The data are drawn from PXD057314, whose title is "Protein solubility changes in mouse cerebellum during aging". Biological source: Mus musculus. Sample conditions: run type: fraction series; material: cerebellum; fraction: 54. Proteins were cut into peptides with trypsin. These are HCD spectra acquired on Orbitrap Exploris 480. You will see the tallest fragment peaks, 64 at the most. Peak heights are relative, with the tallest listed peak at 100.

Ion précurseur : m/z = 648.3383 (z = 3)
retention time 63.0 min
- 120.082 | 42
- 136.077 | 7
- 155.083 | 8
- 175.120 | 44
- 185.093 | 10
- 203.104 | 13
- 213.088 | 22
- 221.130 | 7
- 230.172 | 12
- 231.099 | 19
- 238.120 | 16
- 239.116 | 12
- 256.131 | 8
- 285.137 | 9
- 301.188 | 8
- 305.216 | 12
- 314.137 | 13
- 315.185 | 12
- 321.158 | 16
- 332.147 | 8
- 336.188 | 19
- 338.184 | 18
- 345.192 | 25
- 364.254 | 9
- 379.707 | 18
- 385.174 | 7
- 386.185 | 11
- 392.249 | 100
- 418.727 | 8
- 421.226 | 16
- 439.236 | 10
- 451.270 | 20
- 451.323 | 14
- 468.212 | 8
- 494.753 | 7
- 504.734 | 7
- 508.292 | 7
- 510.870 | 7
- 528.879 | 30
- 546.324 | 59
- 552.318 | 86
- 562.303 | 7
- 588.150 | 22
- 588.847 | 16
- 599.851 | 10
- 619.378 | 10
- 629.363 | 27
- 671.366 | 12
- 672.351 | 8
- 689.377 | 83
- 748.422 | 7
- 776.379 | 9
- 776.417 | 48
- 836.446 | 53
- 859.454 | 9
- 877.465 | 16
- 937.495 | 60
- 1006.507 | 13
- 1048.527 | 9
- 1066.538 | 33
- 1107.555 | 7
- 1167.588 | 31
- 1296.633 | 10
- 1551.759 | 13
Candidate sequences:
- (+304.21)-SPGTETETFHTIYR (very strong)
Calculated mass: 1941.9757 Da
Precursor error: +8.9 ppm
Bond coverage: 12 of 13
From protein: Transmembrane protein 186 (Tmem186, Q9CR76)
Organism: Mus musculus
Neutral mass: 1941.993 Da
Order not fixed by the main ion series: P2-G3
What each peak is: y1 175.120, y2 338.184, y3 451.270, y4 552.318, y5 689.377, y5^2+ 345.192, y6 836.446, y6^2+ 418.727, y7 937.495, y8 1066.538, y9 1167.588, y10 1296.633, y13 1551.759, y13^2+ 776.379, b1 392.249, b3 546.324, b5 776.417, b6 877.465, b7 1006.507, b8 1107.555, y2-17 321.158, y5-18 671.366, y5-17 672.351, y5-18^2+ 336.188, y8-18 1048.527, b4-18 629.363, b6-18 859.454, a1 364.254, a5 748.422, PG internal 155.083, TE-28 internal 203.104, TE-18 internal 213.088, TE internal 231.099, PGT-18 internal 238.120, HT internal 239.116, PGT internal 256.131, FH internal 285.137, TET-18 internal 314.137, TET internal 332.147, PGTE internal 385.174, TFH internal 386.185, Imm-F 120.082, Imm-Y 136.077, intact tag 305.216